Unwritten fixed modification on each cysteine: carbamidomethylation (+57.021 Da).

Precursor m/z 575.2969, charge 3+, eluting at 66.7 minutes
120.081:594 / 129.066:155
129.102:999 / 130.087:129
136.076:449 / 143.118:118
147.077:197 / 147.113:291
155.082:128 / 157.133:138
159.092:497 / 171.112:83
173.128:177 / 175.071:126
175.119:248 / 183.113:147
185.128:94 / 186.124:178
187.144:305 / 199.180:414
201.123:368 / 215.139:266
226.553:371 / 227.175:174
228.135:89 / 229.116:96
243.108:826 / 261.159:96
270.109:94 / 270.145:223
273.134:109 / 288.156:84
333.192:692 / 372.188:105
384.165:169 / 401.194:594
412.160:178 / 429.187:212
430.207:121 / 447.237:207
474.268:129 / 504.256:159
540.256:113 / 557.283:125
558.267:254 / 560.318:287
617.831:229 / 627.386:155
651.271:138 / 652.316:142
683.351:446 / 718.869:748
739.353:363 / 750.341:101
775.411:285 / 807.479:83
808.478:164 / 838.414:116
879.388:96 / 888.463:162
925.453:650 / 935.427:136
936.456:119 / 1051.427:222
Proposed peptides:
  SSLAMDTIFIEGQRR (90%)
Mods: none | Elemental formula: C73H122N22O24S | Theoretical neutral mass: 1722.8723 Da | Mass error: -2.0 ppm | Backbone bonds with an ion: 6 of 14 | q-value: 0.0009 | Protein match: UvrABC system protein A (uvrA, H9U9L4) | Residues: 38-52 | Protein's organism: Fervidobacterium pennivorans | Precursor neutral mass: 1722.869 Da | Residues the ladder does not order: T7-R14
Explained peaks:
175.119	y1
560.318	y9++
617.831	y10++
683.351	y11++
718.869	y12++
775.411	y13++
175.071	b2
288.156	b3
888.463	y7-NH3
270.145	b3-H2O
147.077	a2
120.081	imm. F

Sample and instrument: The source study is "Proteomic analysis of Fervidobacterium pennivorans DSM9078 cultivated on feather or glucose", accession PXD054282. Sample: Fervidobacterium pennivorans DSM 9078. Sample details: strain: DSM 9078; genome: CP003260. Protease: trypsin. Instrument | Orbitrap Exploris 480.